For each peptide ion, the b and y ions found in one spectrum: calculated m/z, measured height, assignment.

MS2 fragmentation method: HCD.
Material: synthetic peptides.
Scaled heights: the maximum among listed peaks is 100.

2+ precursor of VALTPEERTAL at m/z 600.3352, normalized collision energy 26
132.102/1.0(y1+)  171.113/36.0(b2+)  284.197/32.0(b3+)  385.245/42.0(b4+)
408.217/51.0(y7++)  458.740/16.0(y8++)  460.288/2.0(y4+)  515.282/4.0(y9++)
534.788/2.0(b10++)  589.330/5.0(y5+)  718.373/2.0(y6+)  815.426/100.0(y7+)
916.473/24.0(y8+)  1029.557/11.0(y9+)  1100.595/3.0(y10+)

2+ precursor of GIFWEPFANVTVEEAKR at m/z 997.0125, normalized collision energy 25
175.119/3.2(y1+)  318.181/19.4(b3+)  503.294/3.2(y4+)  504.261/12.9(b4+)
632.336/6.5(y5+)  633.303/32.3(b5+)  680.865/38.7(y12++)  745.386/9.7(y13++)
832.452/12.9(y7+)  838.426/16.1(y14++)  911.960/16.1(y15++)  931.521/3.2(y8+)
948.461/3.2(b8+)  1045.564/12.9(y9+)  1116.601/6.5(y10+)  1263.669/3.2(y11+)
1360.722/100.0(y12+)  1489.765/12.9(y13+)  1675.844/3.2(y14+)

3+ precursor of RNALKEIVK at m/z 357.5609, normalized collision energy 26
147.113/54.0(y1+)  246.181/25.0(y2+)  271.151/13.0(b2+)  292.187/3.0(b5++)
308.705/8.0(y5++)  342.188/97.0(b3+)  356.709/51.0(b6++)  359.265/17.0(y3+)
413.251/53.0(b7++)  455.272/100.0(b4+)  462.785/14.0(b8++)  488.308/52.0(y4+)
583.367/28.0(b5+)  616.403/41.0(y5+)  712.410/28.0(b6+)  729.487/2.0(y6+)
825.494/7.0(b7+)

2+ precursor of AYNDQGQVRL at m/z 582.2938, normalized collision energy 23
132.102/1.0(y1+)  235.108/44.0(b2+)  288.203/38.0(y2+)  349.151/15.0(b3+)
387.271/21.0(y3+)  408.222/2.0(y7++)  464.178/18.0(b4+)  465.244/58.0(y8++)
515.330/9.0(y4+)  516.747/25.0(b9++)  546.775/24.0(y9++)  572.352/69.0(y5+)
592.236/12.0(b5+)  649.258/3.0(b6+)  700.410/36.0(y6+)  777.316/7.0(b7+)
815.437/53.0(y7+)  876.385/11.0(b8+)  929.480/100.0(y8+)  1032.486/2.0(b9+)
1092.543/2.0(y9+)

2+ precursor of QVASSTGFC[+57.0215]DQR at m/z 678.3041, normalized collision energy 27
175.119/6.0(y1+)  228.134/39.0(b2+)  299.171/18.0(b3+)  303.178/42.0(y2+)
386.203/5.0(b4+)  391.666/1.0(y6++)  418.204/8.0(y3+)  442.190/6.0(y7++)
473.235/1.0(b5+)  485.706/4.0(y8++)  529.222/3.0(y9++)  564.741/4.0(y10++)
578.235/22.0(y4+)  614.275/2.0(y11++)  725.304/16.0(y5+)  782.325/57.0(y6+)
883.373/39.0(y7+)  970.405/40.0(y8+)  1053.431/1.0(b10+)  1057.437/47.0(y9+)
1128.474/100.0(y10+)  1227.542/3.0(y11+)

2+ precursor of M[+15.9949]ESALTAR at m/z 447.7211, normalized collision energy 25
175.119/16.0(y1+)  230.648/2.0(y4++)  246.156/12.0(y2+)  277.085/40.0(b2+)
347.204/36.0(y3+)  364.117/15.0(b3+)  435.154/3.0(b4+)  460.288/32.0(y4+)
531.325/38.0(y5+)  548.238/3.0(b5+)  618.357/100.0(y6+)  720.323/2.0(b7+)
747.400/17.0(y7+)

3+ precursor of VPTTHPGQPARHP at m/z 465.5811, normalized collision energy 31
116.071/29.0(y1+)  197.128/10.0(b2+)  253.130/6.0(y2+)  289.164/21.0(y5++)
430.230/67.0(y8++)  480.268/11.0(y4+)  498.760/16.0(y9++)  536.283/4.0(b5+)
549.284/16.0(y10++)  577.320/93.0(y5+)  599.807/100.0(y11++)  640.336/5.0(b12++)
648.334/92.0(y12++)  762.401/36.0(y7+)  859.453/82.0(y8+)  996.512/5.0(y9+)

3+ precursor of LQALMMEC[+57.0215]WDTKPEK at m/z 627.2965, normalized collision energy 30
147.113/14.0(y1+)  242.150/69.0(b2+)  276.155/3.0(y2+)  301.679/3.0(y5++)
313.187/34.0(b3+)  373.208/61.0(y3+)  426.271/3.0(b4+)  452.232/1.0(y7++)
501.303/11.0(y4+)  532.247/13.0(y8++)  596.769/10.0(y9++)  602.351/21.0(y5+)
662.289/36.0(y10++)  717.378/24.0(y6+)  727.809/60.0(y11++)  784.351/35.0(y12++)
817.395/1.0(b7+)  819.870/100.0(y13++)  883.899/15.0(y14++)  903.457/23.0(y7+)
1063.488/28.0(y8+)  1192.530/29.0(y9+)  1323.571/22.0(y10+)  1454.611/10.0(y11+)

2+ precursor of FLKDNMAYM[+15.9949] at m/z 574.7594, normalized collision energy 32
166.053/100.0(y1+)  261.160/3.0(b2+)  329.117/31.0(y2+)  375.186/1.0(b6++)
400.154/2.0(y3+)  504.282/3.0(b4+)  618.325/5.0(b5+)  749.365/8.0(b6+)
820.402/30.0(b7+)  888.359/8.0(y7+)  983.466/5.0(b8+)  1001.443/2.0(y8+)

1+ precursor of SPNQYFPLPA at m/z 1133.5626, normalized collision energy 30
185.092/12.0(b2+)  187.108/100.0(y2+)  397.245/12.0(y4+)  427.194/60.0(b4+)
544.313/30.0(y5+)  590.257/79.0(b5+)  737.325/40.0(b6+)

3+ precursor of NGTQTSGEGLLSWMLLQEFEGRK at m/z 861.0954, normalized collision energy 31
147.113/33.0(y1+)  172.072/44.0(b2+)  273.119/42.0(b3+)  360.235/38.0(y3+)
447.227/22.0(y7++)  489.278/32.0(y4+)  502.226/8.0(b5+)  503.769/10.0(y8++)
560.311/22.0(y9++)  625.832/22.0(y10++)  636.346/54.0(y5+)  718.871/13.0(y11++)
762.387/35.0(y12++)  765.389/65.0(y6+)  818.929/34.0(y13++)  893.448/94.0(y7+)
903.982/48.0(y15++)  968.503/12.0(y16++)  997.014/44.0(y17++)  1006.532/100.0(y8+)
1040.530/66.0(y18++)  1091.054/60.0(y19++)  1119.616/86.0(y9+)  1155.083/11.0(y20++)
1250.656/88.0(y10+)  1436.735/37.0(y11+)  1523.767/68.0(y12+)  1636.852/20.0(y13+)

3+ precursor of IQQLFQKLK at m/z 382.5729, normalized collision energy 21
147.113/11.5(y1+)  242.150/28.9(b2+)  260.197/5.8(y2+)  332.213/7.7(y5++)
370.208/15.4(b3+)  388.292/9.6(y3+)  388.755/7.7(y6++)  452.784/55.8(y7++)
483.293/13.5(b4+)  500.303/3.8(b8++)  516.350/25.0(y4+)  516.814/100.0(y8++)
630.361/3.8(b5+)  663.419/21.2(y5+)  758.420/1.9(b6+)  776.503/11.5(y6+)
886.515/1.9(b7+)